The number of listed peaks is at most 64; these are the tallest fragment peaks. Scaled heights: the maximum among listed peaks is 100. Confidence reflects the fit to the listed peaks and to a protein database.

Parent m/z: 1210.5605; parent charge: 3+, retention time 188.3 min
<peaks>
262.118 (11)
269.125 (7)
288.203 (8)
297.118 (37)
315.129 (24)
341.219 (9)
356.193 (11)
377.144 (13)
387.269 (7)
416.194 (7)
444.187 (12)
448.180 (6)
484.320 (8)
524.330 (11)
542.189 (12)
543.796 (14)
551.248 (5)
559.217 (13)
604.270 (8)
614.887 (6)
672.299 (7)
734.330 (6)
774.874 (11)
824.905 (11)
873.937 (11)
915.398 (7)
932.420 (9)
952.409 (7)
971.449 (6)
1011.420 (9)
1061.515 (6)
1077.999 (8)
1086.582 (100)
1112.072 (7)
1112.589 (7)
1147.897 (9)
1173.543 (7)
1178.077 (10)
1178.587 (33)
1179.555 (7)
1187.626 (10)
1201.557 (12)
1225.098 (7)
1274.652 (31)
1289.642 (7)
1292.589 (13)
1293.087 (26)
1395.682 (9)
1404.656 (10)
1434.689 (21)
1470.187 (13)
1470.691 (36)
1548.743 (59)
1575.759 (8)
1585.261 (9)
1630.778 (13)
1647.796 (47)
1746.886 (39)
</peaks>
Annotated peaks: 262.118 internal-NF, 269.125 internal-PGN, 288.203 y2, 297.118 b3-H2O, 315.129 b3, 356.193 internal-INQ, 377.144 internal-NFD, 387.269 y3, 416.194 internal-PGNF, 444.187 b4-H2O, 448.180 internal-ANFD, 524.330 y4, 543.796 y9^2+, 559.217 b5-H2O, 672.299 b6-H2O, 774.874 y13^2+, 873.937 y15^2+, 932.420 b8, 1086.582 y9, 1187.626 y10, 1274.652 y11, 1292.589 y21^2+, 1293.087 y21^2+ isotope, 1404.656 y23-NH3^2+, 1434.689 y12, 1470.187 y24^2+, 1470.691 y24^2+ isotope, 1548.743 y13, 1630.778 y14-NH3, 1647.796 y14, 1746.886 y15
Candidate sequences:
1. EANFDINQLYDC[Carbamidomethyl]NWVVVNC[Carbamidomethyl]STPGNFFHVLR isolated at M+1 [possible]
2. EANFDINQLYDC[Carbamidomethyl]N[Deamidated]WVVVNC[Carbamidomethyl]STPGNFFHVLR [unlikely]
3. EANFDIN[Deamidated]QLYDC[Carbamidomethyl]NWVVVNC[Carbamidomethyl]STPGNFFHVLR [unlikely]
Protein: 2-oxoglutarate dehydrogenase complex component E1 (OGDH, Q02218); Residues: 814-843; Neutral mass: 3628.660 Da (M+1 peak)

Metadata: Biological source: Homo sapiens. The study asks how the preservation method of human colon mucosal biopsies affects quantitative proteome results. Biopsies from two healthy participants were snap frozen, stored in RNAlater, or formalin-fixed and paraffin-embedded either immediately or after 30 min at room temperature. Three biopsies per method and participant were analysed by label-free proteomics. The sample: material: colon mucosal biopsy (sigmoid colon); clinical group: healthy; treatment: snap frozen; time: 0 min before stabilization; method: label-free nanoLC-MS/MS, Q Exactive Plus, positive HCD. Digestion of the proteins employed trypsin. Dissociation method: HCD.